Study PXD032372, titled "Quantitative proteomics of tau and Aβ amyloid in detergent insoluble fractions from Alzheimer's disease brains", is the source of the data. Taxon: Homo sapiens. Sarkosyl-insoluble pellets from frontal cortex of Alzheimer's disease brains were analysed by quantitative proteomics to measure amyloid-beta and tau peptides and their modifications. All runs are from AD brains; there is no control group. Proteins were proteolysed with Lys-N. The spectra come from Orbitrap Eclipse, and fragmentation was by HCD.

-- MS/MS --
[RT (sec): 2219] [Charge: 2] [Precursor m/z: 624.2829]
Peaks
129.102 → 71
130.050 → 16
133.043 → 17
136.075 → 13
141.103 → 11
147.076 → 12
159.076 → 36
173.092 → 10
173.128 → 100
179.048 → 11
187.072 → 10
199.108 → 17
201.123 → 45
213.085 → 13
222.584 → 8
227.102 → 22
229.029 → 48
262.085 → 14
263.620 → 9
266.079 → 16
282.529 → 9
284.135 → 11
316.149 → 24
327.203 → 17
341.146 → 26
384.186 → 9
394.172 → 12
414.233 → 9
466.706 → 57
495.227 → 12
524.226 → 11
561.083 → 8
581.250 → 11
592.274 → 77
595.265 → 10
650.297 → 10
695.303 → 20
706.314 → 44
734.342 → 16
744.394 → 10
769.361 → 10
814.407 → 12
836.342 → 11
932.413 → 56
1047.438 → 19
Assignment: SLDPENPTKSC(cam), high, 99%
Mods: carbamidomethylation on C11
Formula: C50H82N14O21S
Calculated mass: 1246.5500 Da
Precursor error: +1.0 ppm
From protein: Large ribosomal subunit protein uL22 (RPL17, P18621)
Organism: Homo sapiens
Marked peaks: {"y1+": 179.05, "y2+": 266.08, "y3+": 394.17, "y4+": 495.23, "y5+": 592.27, "y6+": 706.31, "y8+": 932.41, "y8++": 466.71, "y9+": 1047.44, "y9++": 524.23, "b2+": 201.12, "b3+": 316.15, "a2+": 173.13, "int. PT": 199.11, "int. DP": 213.09, "int. PE": 227.10, "int. PTK": 327.20, "int. PEN": 341.15, "int. PTKS": 414.23, "imm. C(cam)": 133.04}